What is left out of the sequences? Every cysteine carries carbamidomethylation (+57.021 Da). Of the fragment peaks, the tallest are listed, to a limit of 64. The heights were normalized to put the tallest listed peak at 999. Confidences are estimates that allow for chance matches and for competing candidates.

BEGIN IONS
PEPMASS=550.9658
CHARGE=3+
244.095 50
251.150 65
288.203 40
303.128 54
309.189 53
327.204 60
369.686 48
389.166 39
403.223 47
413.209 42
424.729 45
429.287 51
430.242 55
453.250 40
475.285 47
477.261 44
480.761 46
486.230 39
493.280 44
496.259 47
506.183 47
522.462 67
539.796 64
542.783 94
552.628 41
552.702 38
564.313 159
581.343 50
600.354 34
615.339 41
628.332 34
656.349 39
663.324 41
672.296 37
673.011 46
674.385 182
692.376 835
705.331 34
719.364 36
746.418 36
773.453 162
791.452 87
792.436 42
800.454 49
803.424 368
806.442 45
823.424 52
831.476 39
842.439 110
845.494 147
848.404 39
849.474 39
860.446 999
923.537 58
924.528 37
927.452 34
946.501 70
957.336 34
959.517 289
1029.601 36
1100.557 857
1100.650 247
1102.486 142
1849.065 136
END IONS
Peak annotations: {"288.203": "y2+", "403.223": "y3+", "309.189": "y4++", "746.418": "y5+", "803.424": "y6+", "860.446": "y7+", "959.517": "y8+", "251.150": "b2+", "493.280": "b4+", "564.313": "b5+", "692.376": "b6+", "791.452": "b7+", "424.729": "b8++", "453.250": "b9++", "842.439": "y7-H2O+", "244.095": "int(GGE)"}
Peptide call: HLIEAQVGGEK(hib)DLR
P(correct): 90%
Competing matches: -
Chemical formula: C71H119N21O24 | Matched intensity: 46% | Organism: Mus musculus | Cleavage: one end was not made by the enzyme

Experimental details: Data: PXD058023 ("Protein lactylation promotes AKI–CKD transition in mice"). The sample was prepared from Mus musculus. The sample: material: kidney. For digestion, trypsin was used. Source instrument: timsTOF Pro. Fragments with a clear isotope pattern were recalculated as singly charged ions.